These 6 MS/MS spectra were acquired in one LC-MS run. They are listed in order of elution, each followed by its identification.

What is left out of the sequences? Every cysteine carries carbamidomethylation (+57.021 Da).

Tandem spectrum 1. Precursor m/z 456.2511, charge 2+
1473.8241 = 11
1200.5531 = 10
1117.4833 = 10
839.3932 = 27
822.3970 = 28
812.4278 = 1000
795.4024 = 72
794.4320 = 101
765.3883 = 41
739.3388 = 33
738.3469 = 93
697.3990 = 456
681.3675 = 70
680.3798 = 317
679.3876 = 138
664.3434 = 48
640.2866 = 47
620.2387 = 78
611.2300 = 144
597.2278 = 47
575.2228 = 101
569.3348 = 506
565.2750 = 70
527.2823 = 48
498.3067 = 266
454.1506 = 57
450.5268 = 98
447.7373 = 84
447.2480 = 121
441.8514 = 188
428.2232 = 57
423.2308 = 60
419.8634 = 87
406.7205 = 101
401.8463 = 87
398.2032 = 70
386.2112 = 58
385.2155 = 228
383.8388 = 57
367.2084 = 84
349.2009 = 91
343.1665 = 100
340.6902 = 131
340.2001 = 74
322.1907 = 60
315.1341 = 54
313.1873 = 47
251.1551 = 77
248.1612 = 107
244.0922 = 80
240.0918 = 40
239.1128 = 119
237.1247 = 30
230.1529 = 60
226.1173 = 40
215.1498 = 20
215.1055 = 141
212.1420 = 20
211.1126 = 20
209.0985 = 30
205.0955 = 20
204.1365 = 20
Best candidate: VDQALHTK
Posterior probability: 99%
Formula: C39H66N12O13; Error: +0.5 ppm
Fragment assignments:
ion	m/z
b2	215.1055
y2-H2O	230.1529
int HT	239.1128
int DQ	244.0922
y2	248.1612
int QAL	313.1873
int ALH	322.1907
y6-H2O++	340.2001
y6-NH3++	340.6902
b3	343.1665
y6++	349.2009
y3-H2O	367.2084
y3	385.2155
y7-NH3++	398.2032
y7++	406.7205
prec-H2O++	447.2480
prec-NH3++	447.7373
y4	498.3067
b5	527.2823
y5	569.3348
b6	664.3434
y6-H2O	679.3876
y6-NH3	680.3798
y6	697.3990
b7	765.3883
y7-NH3	795.4024
y7	812.4278

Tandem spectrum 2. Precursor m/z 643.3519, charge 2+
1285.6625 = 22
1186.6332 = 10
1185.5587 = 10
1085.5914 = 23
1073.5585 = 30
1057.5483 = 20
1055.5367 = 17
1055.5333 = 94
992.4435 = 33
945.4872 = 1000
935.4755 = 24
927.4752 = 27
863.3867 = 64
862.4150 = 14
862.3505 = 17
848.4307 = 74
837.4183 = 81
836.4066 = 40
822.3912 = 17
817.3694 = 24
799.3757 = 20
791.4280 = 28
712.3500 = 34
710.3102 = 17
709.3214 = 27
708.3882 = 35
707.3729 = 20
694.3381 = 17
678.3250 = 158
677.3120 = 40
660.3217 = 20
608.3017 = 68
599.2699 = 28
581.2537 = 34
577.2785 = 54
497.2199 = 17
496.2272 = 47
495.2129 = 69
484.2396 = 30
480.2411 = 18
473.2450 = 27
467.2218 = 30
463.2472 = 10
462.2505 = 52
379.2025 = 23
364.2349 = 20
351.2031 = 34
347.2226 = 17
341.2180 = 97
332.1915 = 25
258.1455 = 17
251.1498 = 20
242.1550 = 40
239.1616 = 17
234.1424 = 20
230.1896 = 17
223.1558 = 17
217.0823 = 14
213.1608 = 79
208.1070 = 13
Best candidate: VLQPGLTDDLSK
Posterior probability: 99%
Formula: C56H96N14O20; Error: -2.6 ppm
Fragment assignments:
ion	m/z
b2	213.1608
int TD	217.0823
y2	234.1424
b3	341.2180
y3	347.2226
y4	462.2505
y9++	473.2450
int PGLTD	484.2396
y5	577.2785
y6-H2O	660.3217
y6	678.3250
y7	791.4280
y8	848.4307
y9-H2O	927.4752
y9	945.4872
y10-H2O	1055.5367
y10	1073.5585
y11	1186.6332

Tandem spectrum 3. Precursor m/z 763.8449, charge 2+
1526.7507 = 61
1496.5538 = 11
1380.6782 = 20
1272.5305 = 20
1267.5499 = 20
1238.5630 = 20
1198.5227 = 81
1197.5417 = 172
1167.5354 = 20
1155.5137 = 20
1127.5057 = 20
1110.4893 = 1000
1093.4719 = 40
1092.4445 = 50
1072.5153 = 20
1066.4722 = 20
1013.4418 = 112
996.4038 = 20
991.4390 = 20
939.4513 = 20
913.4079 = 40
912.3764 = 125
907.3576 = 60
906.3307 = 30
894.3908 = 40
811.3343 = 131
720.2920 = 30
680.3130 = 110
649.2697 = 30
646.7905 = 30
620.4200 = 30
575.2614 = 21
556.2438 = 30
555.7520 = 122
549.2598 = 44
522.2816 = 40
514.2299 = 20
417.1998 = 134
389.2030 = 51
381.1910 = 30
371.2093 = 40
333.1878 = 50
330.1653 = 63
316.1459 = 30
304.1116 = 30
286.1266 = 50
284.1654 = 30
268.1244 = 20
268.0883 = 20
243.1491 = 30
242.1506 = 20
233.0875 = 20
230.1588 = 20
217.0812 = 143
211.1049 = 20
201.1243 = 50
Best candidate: TDLSPTTMMSEGTR
Posterior probability: 99%
Formula: C60H103N17O25S2; Error: +0.0 ppm; Protein: Biliverdin reductase B (LOC110503591, A0A8C7VVJ4)
Fragment assignments:
ion	m/z
int LS	201.1243
b2	217.0812
b3	330.1653
y3	333.1878
a4	389.2030
b4	417.1998
y5	549.2598
y10++	555.7520
y12-H2O++	646.7905
int PTTMMS	649.2697
y6	680.3130
y7	811.3343
y8-H2O	894.3908
y8	912.3764
y9-NH3	996.4038
y9	1013.4418
y10-NH3	1093.4719
y10	1110.4893
y11	1197.5417

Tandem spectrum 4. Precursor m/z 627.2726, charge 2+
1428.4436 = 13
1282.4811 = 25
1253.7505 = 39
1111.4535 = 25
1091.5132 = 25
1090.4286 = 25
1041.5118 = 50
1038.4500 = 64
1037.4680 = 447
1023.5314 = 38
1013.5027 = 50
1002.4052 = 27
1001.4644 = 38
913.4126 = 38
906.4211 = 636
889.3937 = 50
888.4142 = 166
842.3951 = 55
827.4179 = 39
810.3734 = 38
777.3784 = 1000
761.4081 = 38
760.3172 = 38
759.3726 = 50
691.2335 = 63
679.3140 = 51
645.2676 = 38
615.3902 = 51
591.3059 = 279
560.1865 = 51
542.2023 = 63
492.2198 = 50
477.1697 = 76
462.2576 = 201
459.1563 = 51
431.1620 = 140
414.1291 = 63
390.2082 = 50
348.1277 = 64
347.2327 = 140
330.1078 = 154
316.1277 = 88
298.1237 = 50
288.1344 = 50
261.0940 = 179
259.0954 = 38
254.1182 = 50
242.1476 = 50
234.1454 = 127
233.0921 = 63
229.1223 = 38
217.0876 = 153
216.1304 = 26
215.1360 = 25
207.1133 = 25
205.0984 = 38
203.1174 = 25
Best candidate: DTMEWEDLSK
Posterior probability: 99%
Formula: C53H80N12O21S; Error: +2.0 ppm
Fragment assignments:
ion	m/z
y2-H2O	216.1304
b2	217.0876
y2	234.1454
int ME	261.0940
b3-H2O	330.1078
y3	347.2327
b3	348.1277
int WED	431.1620
b4-H2O	459.1563
y4	462.2576
b4	477.1697
y5	591.3059
y6-H2O	759.3726
y6	777.3784
y7-H2O	888.4142
y7-NH3	889.3937
y7	906.4211
b8-H2O	1002.4052
y8	1037.4680

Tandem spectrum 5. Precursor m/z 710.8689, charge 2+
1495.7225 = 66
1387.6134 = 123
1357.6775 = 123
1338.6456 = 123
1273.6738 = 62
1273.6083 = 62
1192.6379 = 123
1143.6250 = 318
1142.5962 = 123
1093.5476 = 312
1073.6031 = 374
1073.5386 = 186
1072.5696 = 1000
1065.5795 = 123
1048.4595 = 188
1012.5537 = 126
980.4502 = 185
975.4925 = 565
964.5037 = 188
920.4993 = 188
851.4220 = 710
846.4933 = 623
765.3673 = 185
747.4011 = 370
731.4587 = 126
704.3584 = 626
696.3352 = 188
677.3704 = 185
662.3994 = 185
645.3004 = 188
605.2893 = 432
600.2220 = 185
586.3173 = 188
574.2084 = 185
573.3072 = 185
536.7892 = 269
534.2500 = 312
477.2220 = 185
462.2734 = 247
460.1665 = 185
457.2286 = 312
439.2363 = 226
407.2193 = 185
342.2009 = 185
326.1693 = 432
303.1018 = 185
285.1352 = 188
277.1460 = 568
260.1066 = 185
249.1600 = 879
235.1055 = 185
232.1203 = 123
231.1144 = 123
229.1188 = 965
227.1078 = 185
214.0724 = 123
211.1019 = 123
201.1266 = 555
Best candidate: DIVEIFVAGDTNK
Posterior probability: 99%
Formula: C63H101N15O22; Error: -0.9 ppm
Fragment assignments:
ion	m/z
a2	201.1266
b2	229.1188
int IVE	342.2009
b4	457.2286
y4	477.2220
y5	534.2500
y6	605.2893
y7	704.3584
y8	851.4220
y9	964.5037
y10	1093.5476
y11	1192.6379

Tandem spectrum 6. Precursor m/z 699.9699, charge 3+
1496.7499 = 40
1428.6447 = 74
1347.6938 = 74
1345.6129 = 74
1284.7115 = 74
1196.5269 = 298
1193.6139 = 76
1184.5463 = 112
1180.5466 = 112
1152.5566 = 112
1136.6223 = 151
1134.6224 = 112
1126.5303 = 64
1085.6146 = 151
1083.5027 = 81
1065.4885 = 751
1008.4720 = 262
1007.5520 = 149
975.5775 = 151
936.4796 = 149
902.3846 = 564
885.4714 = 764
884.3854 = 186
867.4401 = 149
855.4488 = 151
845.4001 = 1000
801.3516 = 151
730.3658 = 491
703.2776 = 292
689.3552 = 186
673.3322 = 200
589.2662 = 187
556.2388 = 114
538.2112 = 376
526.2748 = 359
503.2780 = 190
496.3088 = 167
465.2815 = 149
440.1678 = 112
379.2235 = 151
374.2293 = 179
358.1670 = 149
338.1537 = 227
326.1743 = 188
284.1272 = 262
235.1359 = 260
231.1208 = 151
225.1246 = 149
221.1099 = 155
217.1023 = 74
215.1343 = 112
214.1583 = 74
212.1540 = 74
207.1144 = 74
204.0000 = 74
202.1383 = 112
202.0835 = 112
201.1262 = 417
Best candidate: EHASMFAQMGYDGFFFGR
Posterior probability: 90%
Formula: C96H128N24O26S2; Error: +0.3 ppm
Fragment assignments:
ion	m/z
y4	526.2748
b5-H2O	538.2112
y5	673.3322
b6	703.2776
y6	730.3658
y7	845.4001
b8-H2O	884.3854
b8	902.3846
y8	1008.4720
y9	1065.4885
y10	1196.5269

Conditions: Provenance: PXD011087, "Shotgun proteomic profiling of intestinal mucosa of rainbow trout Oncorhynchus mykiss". Species sampled: Oncorhynchus mykiss. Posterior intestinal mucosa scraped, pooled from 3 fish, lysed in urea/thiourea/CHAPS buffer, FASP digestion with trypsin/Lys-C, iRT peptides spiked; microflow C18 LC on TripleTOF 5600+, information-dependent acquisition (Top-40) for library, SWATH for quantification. Protein cleavage by trypsin. The mass spectrometer was TripleTOF 5600.